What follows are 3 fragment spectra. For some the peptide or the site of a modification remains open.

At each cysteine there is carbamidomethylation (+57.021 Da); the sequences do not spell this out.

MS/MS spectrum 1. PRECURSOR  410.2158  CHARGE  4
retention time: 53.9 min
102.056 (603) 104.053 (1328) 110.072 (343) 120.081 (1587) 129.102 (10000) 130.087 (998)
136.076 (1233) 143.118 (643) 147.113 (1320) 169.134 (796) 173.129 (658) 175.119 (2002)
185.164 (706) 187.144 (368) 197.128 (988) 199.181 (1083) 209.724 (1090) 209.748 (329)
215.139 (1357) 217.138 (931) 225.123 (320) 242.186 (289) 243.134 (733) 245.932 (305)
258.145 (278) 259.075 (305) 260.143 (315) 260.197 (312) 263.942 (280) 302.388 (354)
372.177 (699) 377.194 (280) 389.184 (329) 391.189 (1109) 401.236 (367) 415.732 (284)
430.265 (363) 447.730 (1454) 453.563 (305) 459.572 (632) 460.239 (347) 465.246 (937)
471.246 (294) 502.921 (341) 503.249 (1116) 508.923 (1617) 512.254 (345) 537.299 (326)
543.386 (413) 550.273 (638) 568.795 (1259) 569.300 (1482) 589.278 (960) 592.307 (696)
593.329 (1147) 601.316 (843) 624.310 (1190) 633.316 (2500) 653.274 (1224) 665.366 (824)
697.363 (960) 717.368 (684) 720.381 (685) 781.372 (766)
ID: IMKELEIKEM(+15.99)MAR (0.75); alternatively IMKELEIKEMM(+15.99)AR (0.25)
The fragments leave the site open.
Matched peaks (top candidate): {"y1 +R": 175.119, "y3 +MA": 377.194, "y5 +EM(+15.99)": 653.274, "y6 +K": 781.372, "y6(2+)": 391.189, "y7(2+) +I": 447.730, "y8(2+) +E": 512.254, "y9(2+) +L": 568.795, "y10(2+) +E": 633.316, "y11(2+) +K": 697.363, "y11(3+)": 465.246, "y12(3+) +M": 508.923, "y5-CH4SO": 589.278, "y6-CH4SO": 717.368, "y7-CH4SO(2+)": 415.732, "y8-H2O(2+)": 503.249, "y10-CH4SO(2+)": 601.316, "y10-H2O(2+)": 624.310, "y11-CH4SO(2+)": 665.366, "a2": 217.138, "int. ELE": 372.177, "int. MKE": 389.184, "E immonium": 102.056, "M immonium": 104.053, "y9(2+) iso1": 569.300}

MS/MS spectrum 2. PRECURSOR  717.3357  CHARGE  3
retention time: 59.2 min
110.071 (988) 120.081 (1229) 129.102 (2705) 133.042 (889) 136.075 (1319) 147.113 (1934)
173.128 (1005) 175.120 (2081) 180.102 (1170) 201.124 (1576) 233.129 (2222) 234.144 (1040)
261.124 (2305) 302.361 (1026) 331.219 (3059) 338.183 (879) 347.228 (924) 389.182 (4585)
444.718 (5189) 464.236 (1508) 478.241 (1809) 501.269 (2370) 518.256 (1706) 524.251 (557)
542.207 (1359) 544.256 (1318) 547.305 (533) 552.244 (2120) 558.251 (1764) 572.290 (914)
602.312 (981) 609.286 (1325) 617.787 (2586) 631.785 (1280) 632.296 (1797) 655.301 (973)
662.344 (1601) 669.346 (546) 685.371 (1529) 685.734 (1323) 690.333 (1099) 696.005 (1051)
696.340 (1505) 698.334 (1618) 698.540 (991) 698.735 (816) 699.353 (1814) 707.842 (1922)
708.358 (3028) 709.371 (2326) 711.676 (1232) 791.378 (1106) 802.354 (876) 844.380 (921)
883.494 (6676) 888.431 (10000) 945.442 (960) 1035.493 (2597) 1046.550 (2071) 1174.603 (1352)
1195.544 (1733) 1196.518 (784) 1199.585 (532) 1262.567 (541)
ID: IM(+15.99)DHKNSLCFPEDAEISK (0.99)
Modified residues: oxidation on M2
Matched intensity: 45%
Order not shown by the fragments: I1-M2, D3-N6, S7-L8, A14-E15
Matched peaks: {"y1 +K": 147.113, "y2 +S": 234.144, "y3 +I": 347.228, "y5 +AE": 547.305, "y6 +D": 662.344, "y7 +E": 791.378, "y8 +P": 888.431, "y8(2+)": 444.718, "y9 +F": 1035.493, "y9(2+)": 518.256, "y10 +C": 1195.544, "y12(2+) +SL": 698.334, "y16(2+)": 945.442, "b2 +IM(+15.99)": 261.124, "b8(2+)": 478.241, "b9(2+) +C": 558.251, "b10 +F": 1262.567, "b10(2+)": 631.785, "b13(2+) +PED": 802.354, "y1-H2O": 129.102, "a2": 233.129, "prec-CH4SO(3+)": 696.005, "int. PEDAE": 542.207, "H immonium": 110.071, "F immonium": 120.081, "C(cam) immonium": 133.042, "prec-CH4SO(3+) iso1": 696.340}

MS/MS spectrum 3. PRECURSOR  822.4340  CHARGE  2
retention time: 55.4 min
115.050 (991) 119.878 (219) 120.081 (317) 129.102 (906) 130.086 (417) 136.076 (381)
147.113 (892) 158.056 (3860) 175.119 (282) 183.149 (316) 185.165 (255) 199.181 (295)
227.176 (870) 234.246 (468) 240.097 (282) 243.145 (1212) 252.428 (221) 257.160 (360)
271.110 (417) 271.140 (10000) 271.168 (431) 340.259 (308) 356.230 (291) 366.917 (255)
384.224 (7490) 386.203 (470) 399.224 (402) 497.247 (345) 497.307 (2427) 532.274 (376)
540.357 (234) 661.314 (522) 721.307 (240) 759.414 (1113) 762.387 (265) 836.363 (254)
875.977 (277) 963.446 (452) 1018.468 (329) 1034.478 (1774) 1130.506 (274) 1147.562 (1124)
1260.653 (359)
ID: (+43.01)-NLLLLANSTEEQQK (0.99)
Modified residues: carbamylation on the N-terminus
Matched intensity: 80%
Order not shown by the fragments: N7-T9, E11-Q13
Matched peaks: {"y1 +K": 147.113, "y4 +EQQ": 532.274, "y5 +E": 661.314, "y8 +NST": 963.446, "y9 +A": 1034.478, "y10 +L": 1147.562, "y11 +L": 1260.653, "b1 +(+43.01)-N": 158.056, "b2 +L": 271.140, "b3 +L": 384.224, "b4 +L": 497.307, "y1-H2O": 129.102, "y1-NH3": 130.086, "y2-H2O": 257.160, "y3-NH3": 386.203, "a2": 243.145, "a3": 356.230, "int. LL-CO": 199.181, "int. LL": 227.176, "int. LLL": 340.259}

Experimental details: This one is from Homo sapiens. The digesting enzyme was trypsin. Dissociation method: HCD.